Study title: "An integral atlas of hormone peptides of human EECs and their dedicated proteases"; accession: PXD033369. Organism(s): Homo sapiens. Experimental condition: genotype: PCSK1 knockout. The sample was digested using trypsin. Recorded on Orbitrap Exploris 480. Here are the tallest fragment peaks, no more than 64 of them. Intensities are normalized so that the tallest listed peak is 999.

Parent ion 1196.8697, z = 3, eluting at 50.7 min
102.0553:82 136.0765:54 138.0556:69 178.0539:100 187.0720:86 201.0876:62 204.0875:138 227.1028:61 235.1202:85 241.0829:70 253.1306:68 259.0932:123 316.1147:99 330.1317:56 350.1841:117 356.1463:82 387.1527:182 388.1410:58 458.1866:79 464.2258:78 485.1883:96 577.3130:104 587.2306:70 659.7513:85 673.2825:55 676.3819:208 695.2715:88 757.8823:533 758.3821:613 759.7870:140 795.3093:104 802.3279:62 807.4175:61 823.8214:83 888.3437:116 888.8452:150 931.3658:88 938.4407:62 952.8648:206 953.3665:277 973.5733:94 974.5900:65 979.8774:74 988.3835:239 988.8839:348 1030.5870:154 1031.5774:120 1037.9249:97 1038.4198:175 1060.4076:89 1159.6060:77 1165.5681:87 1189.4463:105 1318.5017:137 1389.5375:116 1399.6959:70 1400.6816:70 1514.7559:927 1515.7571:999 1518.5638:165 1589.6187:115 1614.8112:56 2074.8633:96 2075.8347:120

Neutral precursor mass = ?
3587.587 Da = 3 × (m/z − 1.00728).

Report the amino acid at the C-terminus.
Proline (P).

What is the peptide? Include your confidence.
REEEEEEEEEAEAGEEAVPEEEGPTVVLNPHP (confidence 99%)

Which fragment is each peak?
[(253.1306, "y2 +HP"), (350.1841, "y3 +P"), (464.2258, "y4 +N"), (577.3130, "y5 +L"), (676.3819, "y6 +V"), (1159.6060, "y11"), (1514.7559, "y14 +PEE"), (757.8823, "y14(2+)"), (807.4175, "y15(2+) +V"), (673.2825, "b5"), (802.3279, "b6 +E"), (931.3658, "b7 +E"), (1060.4076, "b8 +E"), (1189.4463, "b9 +E"), (1318.5017, "b10 +E"), (659.7513, "b10(2+)"), (1389.5375, "b11 +A"), (695.2715, "b11(2+)"), (1518.5638, "b12 +E"), (759.7870, "b12(2+)"), (1589.6187, "b13 +A"), (795.3093, "b13(2+)"), (823.8214, "b14(2+) +G"), (888.3437, "b15(2+) +E"), (952.8648, "b16(2+) +E"), (988.3835, "b17(2+) +A"), (1037.9249, "b18(2+) +V"), (235.1202, "y2-H2O"), (1399.6959, "y13-H2O"), (1400.6816, "y13-NH3"), (979.8774, "b17-NH3(2+)"), (187.0720, "int GE"), (201.0876, "int EA"), (227.1028, "int PE"), (241.0829, "int EE-H2O"), (259.0932, "int EE"), (316.1147, "int GEE"), (330.1317, "int EEA"), (356.1463, "int PEE"), (387.1527, "int EAGE"), (485.1883, "int PEEE"), (102.0553, "immonium E"), (758.3821, "y14(2+)+i"), (888.8452, "b15(2+)+i"), (953.3665, "b16(2+)+i"), (988.8839, "b17(2+)+i"), (1038.4198, "b18(2+)+i"), (1515.7571, "y14+i")]

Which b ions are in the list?
b5, b6, b7, b8, b9, b10, b11, b12, b13, b14, b15, b16, b17 and b18.

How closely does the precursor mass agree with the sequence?
By calculation the m/z is 1196.8588, which means an error of +9.1 ppm.